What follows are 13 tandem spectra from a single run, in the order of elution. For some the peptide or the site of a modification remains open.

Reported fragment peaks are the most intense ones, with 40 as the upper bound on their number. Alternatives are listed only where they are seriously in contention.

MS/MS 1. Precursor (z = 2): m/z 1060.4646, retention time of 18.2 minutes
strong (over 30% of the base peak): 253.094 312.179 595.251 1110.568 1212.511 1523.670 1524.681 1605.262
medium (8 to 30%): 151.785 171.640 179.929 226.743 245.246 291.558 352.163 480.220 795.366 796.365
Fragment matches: 312.179 y2, 795.366 y7, 1212.511 y12, 1523.670 y15, 480.220 b4, 595.251 b5, 253.094 internal HD, 352.163 internal VHD, 796.365 y7 isotope, 1524.681 y15 isotope
ID: NEVHDPVDGASSDAPAEDHR via the M+2 peak, 90%
Mods: none | Molecular formula: C85H128N28O36

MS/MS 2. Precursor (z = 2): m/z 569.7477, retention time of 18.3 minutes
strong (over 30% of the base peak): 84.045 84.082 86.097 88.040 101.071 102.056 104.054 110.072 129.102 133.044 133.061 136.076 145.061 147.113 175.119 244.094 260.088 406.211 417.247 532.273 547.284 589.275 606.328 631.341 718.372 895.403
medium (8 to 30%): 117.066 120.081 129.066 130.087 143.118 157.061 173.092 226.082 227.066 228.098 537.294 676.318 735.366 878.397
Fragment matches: 175.119 y1, 417.247 y3, 532.273 y4, 631.341 y5, 718.372 y6, 878.397 y7, 145.061 b2, 260.088 b3, 117.066 a2, 84.045 imm(E-18), 86.097 imm(L/I), 88.040 imm(D), 102.056 imm(E), 133.044 imm(C(cam))
ID: SGDC[Carbamidomethyl]SVDLER via the M+1 peak, 99%
Mods: carbamidomethylation on C4 | Molecular formula: C43H72N14O20S
Probably co-isolated: DQC[Carbamidomethyl]ESLC[Carbamidomethyl]VK [z=2] - 147.113 y1, 244.094 b2, 406.211 y3, 606.328 y5, 735.366 y6, 895.403 y7

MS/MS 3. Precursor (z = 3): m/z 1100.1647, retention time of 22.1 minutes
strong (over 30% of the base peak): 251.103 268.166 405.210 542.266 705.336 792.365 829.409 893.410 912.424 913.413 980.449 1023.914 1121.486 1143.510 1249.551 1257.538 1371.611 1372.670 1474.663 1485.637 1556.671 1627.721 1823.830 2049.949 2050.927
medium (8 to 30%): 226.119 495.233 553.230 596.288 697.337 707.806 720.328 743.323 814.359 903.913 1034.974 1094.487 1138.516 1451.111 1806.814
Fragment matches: 405.210 y3, 542.266 y4, 705.336 y5, 792.365 y6, 893.410 y7, 980.449 y8, 1143.510 y9, 1257.538 y10, 1371.611 y11, 1485.637 y12, 743.323 y12^2+, 1556.671 y13, 1627.721 y14, 814.359 y14^2+, 1823.830 y16, 912.424 y16^2+, 251.103 b2, 553.230 b5, 1121.486 b10, 1249.551 b11, 1474.663 b13, 1806.814 y16-17, 903.913 y16-17^2+, 226.119 internal QP, 268.166 internal PVA, 495.233 internal TQHQ
ID: SYSSQTTTQHQPQPVAANNNYSTSYHTER via the M+1 peak, 90%; SYSSQTTTQHQPQ[Deamidated]PVAANNNYSTSYHTER, 10%
Mods: none | Molecular formula: C138H205N43O52

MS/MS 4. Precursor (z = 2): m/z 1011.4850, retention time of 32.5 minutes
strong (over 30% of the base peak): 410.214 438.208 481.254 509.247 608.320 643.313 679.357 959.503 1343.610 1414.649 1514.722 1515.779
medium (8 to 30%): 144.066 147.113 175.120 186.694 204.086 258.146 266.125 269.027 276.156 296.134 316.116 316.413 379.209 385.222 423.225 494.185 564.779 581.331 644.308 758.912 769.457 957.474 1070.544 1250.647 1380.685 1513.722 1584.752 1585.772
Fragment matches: 147.113 y1, 276.156 y2, 423.225 y3, 643.313 y5, 957.474 y8, 1343.610 y12, 1414.649 y13, 1513.722 y14, 1584.752 y15, 438.208 b5, 509.247 b6, 608.320 b7, 679.357 b8, 258.146 y2-18, 410.214 a5, 481.254 a6, 266.125 internal GHA, 296.134 internal TGH, 379.209 internal HAVA
ID: AATGHAVAPSSDNSIGYFEK, 90%
Mods: none | Molecular formula: C88H132N24O31 | Termini: one end was not made by the enzyme

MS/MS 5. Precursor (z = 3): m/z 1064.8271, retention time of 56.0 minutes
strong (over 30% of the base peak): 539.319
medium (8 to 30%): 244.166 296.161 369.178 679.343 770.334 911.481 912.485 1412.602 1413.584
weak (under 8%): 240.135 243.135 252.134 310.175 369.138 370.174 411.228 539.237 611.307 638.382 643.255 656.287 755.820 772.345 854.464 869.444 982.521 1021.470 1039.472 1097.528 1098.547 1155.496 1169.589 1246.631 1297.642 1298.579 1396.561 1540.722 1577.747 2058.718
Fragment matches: 244.166 y2, 539.319 y5, 638.382 y6, 854.464 y8, 911.481 y9, 982.521 y10, 1097.528 y11, 1297.642 y13, 656.287 b6, 770.334 b7, 1039.472 b10, 1412.602 b13, 1021.470 b10-18, 240.135 internal PAA, 243.135 internal EL, 296.161 internal PPT, 369.178 internal EPAA, 611.307 internal PAAELE, 643.255 internal PTADEE, 912.485 y9 isotope
ID: TPNDLDNPTADEEPAAELEADAGSEVPPTPK via the M+2 peak, 90%
Mods: none | Molecular formula: C134H208N34O56

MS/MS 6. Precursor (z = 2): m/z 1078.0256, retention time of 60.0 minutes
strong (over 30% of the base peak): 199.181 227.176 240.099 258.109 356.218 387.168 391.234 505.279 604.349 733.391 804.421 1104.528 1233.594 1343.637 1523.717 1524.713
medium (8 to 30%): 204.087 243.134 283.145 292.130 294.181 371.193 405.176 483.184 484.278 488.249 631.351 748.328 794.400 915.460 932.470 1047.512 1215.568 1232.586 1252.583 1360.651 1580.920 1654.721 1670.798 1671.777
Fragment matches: 294.181 y2, 391.234 y3, 505.279 y4, 604.349 y5, 733.391 y6, 804.421 y7, 932.470 y8, 1047.512 y9, 1104.528 y10, 1232.586 y11, 1360.651 y12, 1523.717 y13, 1670.798 y14, 227.176 b2, 356.218 b3, 484.278 b4, 631.351 b5, 794.400 b6, 488.249 y4-17, 915.460 y8-17, 1215.568 y11-17, 1343.637 y12-17, 199.181 a2, 240.099 internal EQ-18, 243.134 internal IE, 258.109 internal EQ, 292.130 internal YQ, 371.193 internal IEQ, 387.168 internal EQF-18, 405.176 internal EQF, 1233.594 y11 isotope, 1524.713 y13 isotope
ID: LIEQFYQQGDQAEVNPFK via the M+1 peak, 90%
Mods: none | Molecular formula: C98H144N24O31

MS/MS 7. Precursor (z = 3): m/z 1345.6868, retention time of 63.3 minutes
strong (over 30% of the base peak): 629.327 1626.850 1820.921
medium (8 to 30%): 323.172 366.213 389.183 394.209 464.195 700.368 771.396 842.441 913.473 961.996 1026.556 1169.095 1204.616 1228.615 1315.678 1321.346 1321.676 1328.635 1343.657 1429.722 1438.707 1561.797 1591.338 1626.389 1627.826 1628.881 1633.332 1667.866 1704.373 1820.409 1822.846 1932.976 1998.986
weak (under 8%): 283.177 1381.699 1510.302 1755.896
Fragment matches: 629.327 y5, 700.368 y6, 771.396 y7, 842.441 y8, 913.473 y9, 1026.556 y10, 1228.615 y12, 1315.678 y13, 1626.850 y16, 1755.896 y17, 1998.986 y20, 1591.338 y30^2+, 1820.921 y34^2+, 1321.676 y37^3+, 394.209 b4, 961.996 b17^2+, 1204.616 b22^2+, 1667.866 b32^2+, 366.213 a4, 323.172 internal PPQ, 389.183 internal QPY
ID: APPQPYQAYQQRPQGIVIGGQ[Deamidated]EPLTSAMLAAAAPQEQK via the M+1 peak, 80%

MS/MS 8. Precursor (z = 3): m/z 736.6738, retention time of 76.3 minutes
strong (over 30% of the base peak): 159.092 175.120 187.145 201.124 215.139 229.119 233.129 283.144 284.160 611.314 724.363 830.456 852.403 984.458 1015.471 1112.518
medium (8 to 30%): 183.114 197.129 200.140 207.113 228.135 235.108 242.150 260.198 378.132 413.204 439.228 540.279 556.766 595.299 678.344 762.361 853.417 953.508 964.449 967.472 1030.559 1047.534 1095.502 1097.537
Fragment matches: 175.120 y1, 595.299 y4, 1015.471 y7, 1112.518 y8, 556.766 y8^2+, 852.403 b8, 1095.502 b10, 242.150 internal AAV, 159.092 imm(W)
ID: YDGQAAVFGWPYQEC[Carbamidomethyl]LFR via the M+1 peak, 85%
Mods: carbamidomethylation on C15 | Molecular formula: C103H139N25O28S

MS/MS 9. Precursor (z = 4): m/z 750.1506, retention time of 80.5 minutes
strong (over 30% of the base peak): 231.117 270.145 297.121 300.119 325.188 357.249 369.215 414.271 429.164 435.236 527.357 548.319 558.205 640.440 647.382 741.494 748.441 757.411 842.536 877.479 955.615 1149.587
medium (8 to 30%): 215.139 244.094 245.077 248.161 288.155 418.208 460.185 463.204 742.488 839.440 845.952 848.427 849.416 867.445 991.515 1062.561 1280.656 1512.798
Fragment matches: 357.249 y3, 414.271 y4, 527.357 y5, 640.440 y6, 741.494 y7, 842.536 y8, 955.615 y9, 288.155 b3, 270.145 b3-18, 369.215 b4-18, 300.119 internal PSD, 325.188 internal PVQ, 429.164 internal PSDE, 558.205 internal PSDEE
ID: TVSVPVQLNENAMTPSDEELTTLLGPLK via the M+1 peak, 80%

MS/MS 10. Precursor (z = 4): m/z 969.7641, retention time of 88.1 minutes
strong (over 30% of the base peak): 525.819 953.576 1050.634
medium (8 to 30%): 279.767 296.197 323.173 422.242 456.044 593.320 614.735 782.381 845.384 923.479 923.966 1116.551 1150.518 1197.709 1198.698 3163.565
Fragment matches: 953.576 y10, 1050.634 y11, 525.819 y11^2+, 1197.709 y12, 923.966 b17^2+, 782.381 b7-17, 1116.551 b10-18, 296.197 internal PVV, 323.173 internal PPQ, 422.242 internal PPQV
ID: REDLIDGTFSLSN[Deamidated]IGNIGGTYASPVVFPPQVAIGAIGK via the M+1 peak, 30%; REDLIDGTFSLSNIGN[Deamidated]IGGTYASPVVFPPQVAIGAIGK via the M+1 peak, 25%

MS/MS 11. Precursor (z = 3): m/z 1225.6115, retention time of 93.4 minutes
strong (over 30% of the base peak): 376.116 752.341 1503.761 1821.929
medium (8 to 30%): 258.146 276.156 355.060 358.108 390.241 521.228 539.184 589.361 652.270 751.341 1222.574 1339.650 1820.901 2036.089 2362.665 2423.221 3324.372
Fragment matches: 390.241 y4, 1820.901 y17, 1339.650 b13
ID: VVQWLGEQAEAAGVEVWPEIAASEVLYNEDGSVK via the M+2 peak, 55%

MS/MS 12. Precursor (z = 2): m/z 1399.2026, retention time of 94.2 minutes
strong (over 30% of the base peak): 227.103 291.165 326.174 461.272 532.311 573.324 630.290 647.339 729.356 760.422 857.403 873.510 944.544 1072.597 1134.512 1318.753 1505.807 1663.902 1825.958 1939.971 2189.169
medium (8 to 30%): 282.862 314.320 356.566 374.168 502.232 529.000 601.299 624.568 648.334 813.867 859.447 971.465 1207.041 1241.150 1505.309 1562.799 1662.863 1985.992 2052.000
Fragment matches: 291.165 y3, 461.272 y5, 532.311 y6, 647.339 y7, 760.422 y8, 873.510 y9, 944.544 y10, 1072.597 y11, 1318.753 y13, 1662.863 y16, 1825.958 y17, 1939.971 y18, 326.174 b3, 601.299 b5, 729.356 b6, 857.403 b7, 971.465 b8, 1134.512 b9, 227.103 internal PE, 502.232 internal PEFQ, 630.290 internal PEFQQ
ID: VPEFQQQNYTENFVQAILDAGLGSK via the M+1 peak, 98%
Mods: none | Molecular formula: C125H190N32O41

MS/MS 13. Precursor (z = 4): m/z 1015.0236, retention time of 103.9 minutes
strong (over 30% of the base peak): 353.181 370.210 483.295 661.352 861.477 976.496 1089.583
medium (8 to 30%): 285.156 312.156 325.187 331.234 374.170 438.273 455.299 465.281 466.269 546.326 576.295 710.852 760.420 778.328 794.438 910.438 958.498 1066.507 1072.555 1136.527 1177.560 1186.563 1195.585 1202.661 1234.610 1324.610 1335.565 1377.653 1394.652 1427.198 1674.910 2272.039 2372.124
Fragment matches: 331.234 y3, 546.326 y5, 661.352 y6, 760.420 y7, 861.477 y8, 976.496 y9, 1089.583 y10, 1202.661 y11, 1674.910 y15, 370.210 b4, 483.295 b5, 794.438 b8, 1377.653 b25^2+, 1427.198 b26^2+, 958.498 y9-18, 1072.555 y10-17, 353.181 b4-17, 465.281 b5-18, 466.269 b5-17, 455.299 a5, 312.156 internal PVD, 374.170 internal PFE
ID: QLGAIPVDYTSDQATQELIEHAPFEVILDTVDSQLAK via the M+2 peak, 90%
Mods: none | Molecular formula: C180H284N44O62

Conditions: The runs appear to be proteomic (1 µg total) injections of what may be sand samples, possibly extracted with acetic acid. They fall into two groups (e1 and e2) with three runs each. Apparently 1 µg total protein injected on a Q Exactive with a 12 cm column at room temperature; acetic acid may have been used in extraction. enzyme=trypsin. For these spectra the fragmentation method was HCD.